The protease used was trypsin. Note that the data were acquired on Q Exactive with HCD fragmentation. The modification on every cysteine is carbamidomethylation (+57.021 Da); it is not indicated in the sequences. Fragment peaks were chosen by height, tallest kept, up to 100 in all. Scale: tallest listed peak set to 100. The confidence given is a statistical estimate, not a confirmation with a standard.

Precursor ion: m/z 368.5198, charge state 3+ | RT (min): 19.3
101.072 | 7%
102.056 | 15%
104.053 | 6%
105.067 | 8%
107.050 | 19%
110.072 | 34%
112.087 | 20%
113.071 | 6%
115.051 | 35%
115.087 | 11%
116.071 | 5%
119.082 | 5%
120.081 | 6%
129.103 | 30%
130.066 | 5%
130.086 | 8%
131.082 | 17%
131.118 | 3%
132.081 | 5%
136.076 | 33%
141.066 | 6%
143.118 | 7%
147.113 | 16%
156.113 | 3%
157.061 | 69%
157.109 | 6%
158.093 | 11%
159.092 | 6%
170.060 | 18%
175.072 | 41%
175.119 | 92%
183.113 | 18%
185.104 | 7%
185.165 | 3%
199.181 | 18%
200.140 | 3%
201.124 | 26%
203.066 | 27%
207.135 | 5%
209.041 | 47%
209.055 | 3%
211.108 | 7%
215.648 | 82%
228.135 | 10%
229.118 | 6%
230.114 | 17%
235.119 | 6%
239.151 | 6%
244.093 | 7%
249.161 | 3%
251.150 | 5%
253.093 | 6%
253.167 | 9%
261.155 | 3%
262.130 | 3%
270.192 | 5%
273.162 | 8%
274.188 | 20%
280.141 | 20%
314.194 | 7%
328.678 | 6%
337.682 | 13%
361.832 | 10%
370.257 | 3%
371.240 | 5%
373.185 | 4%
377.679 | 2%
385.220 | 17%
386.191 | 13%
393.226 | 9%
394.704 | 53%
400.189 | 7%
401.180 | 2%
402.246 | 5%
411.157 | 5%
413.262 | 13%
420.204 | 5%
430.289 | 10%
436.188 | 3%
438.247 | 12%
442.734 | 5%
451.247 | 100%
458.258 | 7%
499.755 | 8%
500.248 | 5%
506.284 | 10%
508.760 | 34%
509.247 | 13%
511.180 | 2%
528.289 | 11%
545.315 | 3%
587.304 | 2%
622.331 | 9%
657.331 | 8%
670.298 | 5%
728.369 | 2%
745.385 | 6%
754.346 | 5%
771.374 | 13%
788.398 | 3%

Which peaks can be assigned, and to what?
175.12 [y1+ +R]; 430.29 [y3+ +VR]; 215.65 [y3++]; 545.32 [y4+ +D]; 273.16 [y4++]; 337.68 [y5++ +E]; 788.40 [y6+ +N]; 394.70 [y6++]; 451.25 [y7++ +L]; 508.76 [y8++ +D]; 203.07 [b2+ +SD]; 157.11 [y1-H2O+]; 158.09 [y1-NH3+]; 314.19 [y2-NH3+]; 413.26 [y3-NH3+]; 207.14 [y3-NH3++]; 528.29 [y4-NH3+]; 657.33 [y5-NH3+]; 328.68 [y5-H2O++]; 771.37 [y6-NH3+]; 386.19 [y6-NH3++]; 442.73 [y7-NH3++]; 499.76 [y8-H2O++]; 500.25 [y8-NH3++]; 175.07 [a2+]; 200.14 [int(LN-CO)]; 201.12 [int(DL-CO)]; 228.14 [int(LN)]; 229.12 [int(DL)]; 244.09 [int(NE)]; 102.06 [imm. E]; 112.09 [imm. R-NH3]

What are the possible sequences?
SDLNEDVRR (99%)